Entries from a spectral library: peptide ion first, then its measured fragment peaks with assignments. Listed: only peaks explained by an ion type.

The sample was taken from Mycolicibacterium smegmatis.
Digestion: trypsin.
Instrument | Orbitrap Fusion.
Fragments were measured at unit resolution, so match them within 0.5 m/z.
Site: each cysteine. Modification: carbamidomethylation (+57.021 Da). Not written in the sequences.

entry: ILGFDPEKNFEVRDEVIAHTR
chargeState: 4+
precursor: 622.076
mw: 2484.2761
ms2:
  - mz: 120.2
    i: 7
    assignment: "immonium F"
  - mz: 175.1
    i: 11
    assignment: "y1"
  - mz: 199.2
    i: 48
    assignment: "a2"
  - mz: 227.2
    i: 18
    assignment: "b2"
  - mz: 484.2
    i: 6
    assignment: "y4"
  - mz: 598.5
    i: 37
    assignment: "y10²⁺"
  - mz: 647.7
    i: 100
    assignment: "y16³⁺"
  - mz: 662.9
    i: 6
    assignment: "y11²⁺"
  - mz: 686.0
    i: 21
    assignment: "y17³⁺ or b18-H2O³⁺"
  - mz: 736.7
    i: 14
    assignment: "y12²⁺"
  - mz: 754.0
    i: 79
    assignment: "y19³⁺"
  - mz: 791.7
    i: 49
    assignment: "y20³⁺"
  - mz: 793.7
    i: 30
    assignment: "y13²⁺"
  - mz: 857.7
    i: 31
    assignment: "y14²⁺"
  - mz: 922.2
    i: 19
    assignment: "y15²⁺"
  - mz: 970.7
    i: 68
    assignment: "y16²⁺"
  - mz: 1028.3
    i: 16
    assignment: "y17²⁺ or b18-H2O²⁺"
Est. probability: 0.99

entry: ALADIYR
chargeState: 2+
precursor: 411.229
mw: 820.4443
ms2:
  - mz: 136.1
    i: 14
    assignment: "immonium Y"
  - mz: 157.1
    i: 100
    assignment: "a2 or y1-H2O"
  - mz: 175.1
    i: 36
    assignment: "y1"
  - mz: 185.1
    i: 37
    assignment: "b2"
  - mz: 321.1
    i: 23
    assignment: "y2-NH3"
  - mz: 338.1
    i: 8
    assignment: "y2"
  - mz: 451.3
    i: 75
    assignment: "y3"
  - mz: 452.4
    i: 9
    assignment: "y3 M+1"
  - mz: 566.3
    i: 32
    assignment: "y4"
  - mz: 567.5
    i: 5
    assignment: "y4 M+1"
  - mz: 637.3
    i: 76
    assignment: "y5"
  - mz: 638.3
    i: 22
    assignment: "y5 M+1"
  - mz: 750.4
    i: 6
    assignment: "y6"
Est. probability: 0.99

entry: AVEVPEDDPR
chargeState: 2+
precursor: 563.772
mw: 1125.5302
ms2:
  - mz: 143.1
    i: 33
    assignment: "a2"
  - mz: 157.1
    i: 3
    assignment: "y1-H2O"
  - mz: 171.1
    i: 37
    assignment: "b2"
  - mz: 175.2
    i: 8
    assignment: "y1"
  - mz: 255.2
    i: 3
    assignment: "y2-NH3"
  - mz: 272.3
    i: 100
    assignment: "y2"
  - mz: 300.2
    i: 25
    assignment: "b3"
  - mz: 364.9
    i: 6
    assignment: "y6²⁺"
  - mz: 555.0
    i: 3
    assignment: "parent-H2O²⁺"
  - mz: 728.3
    i: 35
    assignment: "y6"
  - mz: 729.3
    i: 7
    assignment: "y6 M+1"
  - mz: 956.5
    i: 5
    assignment: "y8"
Est. probability: 0.99

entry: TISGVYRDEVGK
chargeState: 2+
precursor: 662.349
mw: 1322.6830
ms2:
  - mz: 129.1
    i: 11
    assignment: "y1-H2O"
  - mz: 147.2
    i: 6
    assignment: "y1"
  - mz: 187.2
    i: 100
    assignment: "a2"
  - mz: 204.2
    i: 15
    assignment: "y2"
  - mz: 215.2
    i: 11
    assignment: "b2"
  - mz: 341.2
    i: 4
    assignment: "b4-H2O"
  - mz: 555.3
    i: 17
    assignment: "y10²⁺"
  - mz: 653.6
    i: 15
    assignment: "parent-H2O²⁺"
  - mz: 760.4
    i: 4
    assignment: "b7-NH3"
  - mz: 866.5
    i: 9
    assignment: "y7"
  - mz: 993.6
    i: 6
    assignment: "a9"
  - mz: 1021.6
    i: 7
    assignment: "b9"
  - mz: 1022.6
    i: 16
    assignment: "y9"
  - mz: 1109.6
    i: 57
    assignment: "y10"
  - mz: 1110.6
    i: 19
    assignment: "y10 M+1"
Est. probability: 0.99